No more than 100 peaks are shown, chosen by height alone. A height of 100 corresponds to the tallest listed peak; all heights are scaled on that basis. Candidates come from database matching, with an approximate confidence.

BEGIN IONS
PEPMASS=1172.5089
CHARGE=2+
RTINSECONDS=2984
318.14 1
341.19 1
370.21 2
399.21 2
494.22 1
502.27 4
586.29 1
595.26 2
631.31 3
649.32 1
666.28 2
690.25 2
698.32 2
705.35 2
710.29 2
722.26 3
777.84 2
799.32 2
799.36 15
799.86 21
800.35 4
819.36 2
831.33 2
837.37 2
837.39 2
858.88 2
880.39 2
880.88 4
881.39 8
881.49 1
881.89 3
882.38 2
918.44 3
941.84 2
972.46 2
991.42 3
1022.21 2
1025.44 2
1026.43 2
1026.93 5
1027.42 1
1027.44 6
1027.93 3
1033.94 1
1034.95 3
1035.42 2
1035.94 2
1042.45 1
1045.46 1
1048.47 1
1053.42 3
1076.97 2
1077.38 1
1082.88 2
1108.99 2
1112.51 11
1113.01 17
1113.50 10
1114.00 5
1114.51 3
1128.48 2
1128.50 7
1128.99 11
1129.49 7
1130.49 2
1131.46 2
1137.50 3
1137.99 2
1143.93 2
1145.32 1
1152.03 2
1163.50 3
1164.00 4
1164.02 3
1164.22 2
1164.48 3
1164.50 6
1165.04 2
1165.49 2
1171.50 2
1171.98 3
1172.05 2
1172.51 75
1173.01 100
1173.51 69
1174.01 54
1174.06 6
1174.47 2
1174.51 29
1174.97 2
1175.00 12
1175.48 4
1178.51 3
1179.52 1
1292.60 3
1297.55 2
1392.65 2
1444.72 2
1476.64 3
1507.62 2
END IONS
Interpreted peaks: y4 (502.27), y5 (631.31), y8 (918.44), y10 (1178.51), y12 (1392.65), b5 (595.26), b6 (710.29), b9 (1053.42), b11 (1297.55), y18-H2O++ (1025.44), b9-H2O (1035.42), precursor-H2O++ (1163.50), precursor-NH3++ (1164.00), precursor++ (1172.51), precursor-H2O++ 13C (1164.02), precursor++ 13C (1173.01), precursor++ 13C2 (1173.51), precursor++ 13C3 (1174.01), y10 13C (1179.52)
Shortlist:
1. LYSC(+71.04)GDQNTLMEESAEQAQR: good
Modifications: propionamide on C4 | Elemental formula: C94H150N28O38S2 | Calculated monoisotopic mass: 2343.0107 Da | Mass error: -3.2 ppm | Bonds covered: 9 of 19 | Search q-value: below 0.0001 | Protein match: Dynamin-1 (DNM1, Q05193) | Residues: 705-724 | Neutral mass: 2343.003 Da | Termini: one end was not made by the enzyme | Residues the ladder does not order: L1-G5, Q7-N8, E13-A15, Q17-R20

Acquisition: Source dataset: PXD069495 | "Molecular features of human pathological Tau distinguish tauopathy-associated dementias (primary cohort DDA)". Taxon: Homo sapiens. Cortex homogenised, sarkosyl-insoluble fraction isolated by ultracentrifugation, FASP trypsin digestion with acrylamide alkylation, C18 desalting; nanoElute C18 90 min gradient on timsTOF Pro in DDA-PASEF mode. Protease for the digest: trypsin. Analysis was carried out on timsTOF Pro.